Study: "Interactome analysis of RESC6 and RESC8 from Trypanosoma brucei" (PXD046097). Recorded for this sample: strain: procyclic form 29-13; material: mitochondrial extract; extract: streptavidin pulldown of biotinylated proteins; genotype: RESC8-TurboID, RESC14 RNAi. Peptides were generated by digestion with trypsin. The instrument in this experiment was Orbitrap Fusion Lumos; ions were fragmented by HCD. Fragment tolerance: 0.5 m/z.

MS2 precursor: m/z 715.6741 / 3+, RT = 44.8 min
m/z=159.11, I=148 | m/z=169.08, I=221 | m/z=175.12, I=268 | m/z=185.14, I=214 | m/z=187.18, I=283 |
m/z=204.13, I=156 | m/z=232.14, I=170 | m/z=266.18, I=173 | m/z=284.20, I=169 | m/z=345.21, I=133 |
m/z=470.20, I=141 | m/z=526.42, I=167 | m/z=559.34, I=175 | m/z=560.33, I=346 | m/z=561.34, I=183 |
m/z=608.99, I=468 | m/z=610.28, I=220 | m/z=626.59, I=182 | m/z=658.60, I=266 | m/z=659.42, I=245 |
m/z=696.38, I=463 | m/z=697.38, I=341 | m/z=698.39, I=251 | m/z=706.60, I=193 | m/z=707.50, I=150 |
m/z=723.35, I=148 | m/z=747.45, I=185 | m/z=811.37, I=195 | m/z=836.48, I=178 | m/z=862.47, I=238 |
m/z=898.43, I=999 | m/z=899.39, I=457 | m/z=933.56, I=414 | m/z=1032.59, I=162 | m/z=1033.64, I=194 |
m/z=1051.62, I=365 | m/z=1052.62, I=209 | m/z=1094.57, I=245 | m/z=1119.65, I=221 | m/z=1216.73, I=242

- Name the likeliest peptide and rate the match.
  C(cam)AIAGHLITNPVSDGGEYDR [high]

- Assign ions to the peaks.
  175.12 -> y1; 204.13 -> a2; 232.14 -> b2; 345.21 -> b3; 526.42 -> b10^2; 610.28 -> b6; 696.38 -> y6; 723.35 -> b7; 811.37 -> y7; 836.48 -> b8; 898.43 -> y8; 899.39 -> y8 isotope; 1033.64 -> b10-H2O; 1051.62 -> b10; 1052.62 -> b10 isotope; 1094.57 -> y10

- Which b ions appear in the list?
  b2, b3, b6, b7, b8 and b10.

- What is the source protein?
  Uncharacterized protein (Tb07.5F10.840, Q57UM3), residues 1419 to 1438.